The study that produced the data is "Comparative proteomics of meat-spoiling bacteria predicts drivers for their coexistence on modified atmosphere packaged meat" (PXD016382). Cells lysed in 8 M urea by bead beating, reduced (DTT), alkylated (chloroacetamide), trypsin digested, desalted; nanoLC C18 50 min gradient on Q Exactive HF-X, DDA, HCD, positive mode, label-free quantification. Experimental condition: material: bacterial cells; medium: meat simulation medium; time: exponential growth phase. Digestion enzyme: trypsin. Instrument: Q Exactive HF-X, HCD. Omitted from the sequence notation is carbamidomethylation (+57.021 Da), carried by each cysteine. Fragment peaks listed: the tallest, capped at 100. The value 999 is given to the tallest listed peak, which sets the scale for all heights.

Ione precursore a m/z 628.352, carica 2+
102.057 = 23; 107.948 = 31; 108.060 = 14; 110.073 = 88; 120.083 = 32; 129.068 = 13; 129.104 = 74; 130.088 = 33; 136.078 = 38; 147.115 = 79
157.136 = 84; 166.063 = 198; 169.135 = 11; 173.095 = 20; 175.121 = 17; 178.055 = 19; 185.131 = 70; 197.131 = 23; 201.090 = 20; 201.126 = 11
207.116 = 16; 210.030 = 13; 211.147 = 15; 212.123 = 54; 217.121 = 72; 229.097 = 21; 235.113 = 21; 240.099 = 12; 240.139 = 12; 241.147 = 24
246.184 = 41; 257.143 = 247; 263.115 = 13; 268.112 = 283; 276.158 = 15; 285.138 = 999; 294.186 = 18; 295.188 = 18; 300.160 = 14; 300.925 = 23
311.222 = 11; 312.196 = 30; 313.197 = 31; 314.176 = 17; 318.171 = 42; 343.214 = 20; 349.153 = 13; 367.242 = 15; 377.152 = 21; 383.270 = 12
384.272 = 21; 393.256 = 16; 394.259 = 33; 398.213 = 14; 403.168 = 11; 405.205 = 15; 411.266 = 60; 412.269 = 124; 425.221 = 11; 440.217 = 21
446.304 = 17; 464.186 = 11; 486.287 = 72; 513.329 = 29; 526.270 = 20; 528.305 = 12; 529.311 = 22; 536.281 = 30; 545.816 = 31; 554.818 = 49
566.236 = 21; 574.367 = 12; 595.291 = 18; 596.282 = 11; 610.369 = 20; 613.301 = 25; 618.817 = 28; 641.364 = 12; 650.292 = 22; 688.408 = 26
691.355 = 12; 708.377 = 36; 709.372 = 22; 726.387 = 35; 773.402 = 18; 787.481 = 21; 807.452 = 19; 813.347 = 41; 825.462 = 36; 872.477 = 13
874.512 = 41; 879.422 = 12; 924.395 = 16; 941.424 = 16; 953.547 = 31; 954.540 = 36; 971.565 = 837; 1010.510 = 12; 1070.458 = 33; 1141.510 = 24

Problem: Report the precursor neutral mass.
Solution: 1254.689 Da, which is the difference m/z − 1.00728 multiplied by 2.

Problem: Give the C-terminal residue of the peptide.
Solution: K, lysine.

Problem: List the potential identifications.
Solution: FHPSVNQSIVK (confidence 99%)

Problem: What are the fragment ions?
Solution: 110.073: immonium H; 120.083: immonium F; 129.104: y1-H2O; 130.088: y1-NH3; 147.115: y1; 201.126: internal SI; 246.184: y2; 257.143: a2; 285.138: b2; 440.217: b8-H2O^2; 446.304: y4; 486.287: y9^2; 526.270: internal PSVNQ; 545.816: y10-H2O^2; 554.818: y10^2; 574.367: y5; 613.301: internal PSVNQS; 688.408: y6; 787.481: y7; 874.512: y8; 879.422: b8-H2O; 953.547: y9-H2O; 954.540: y9-NH3; 971.565: y9; 1010.510: b9

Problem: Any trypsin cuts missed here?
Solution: Count: 0.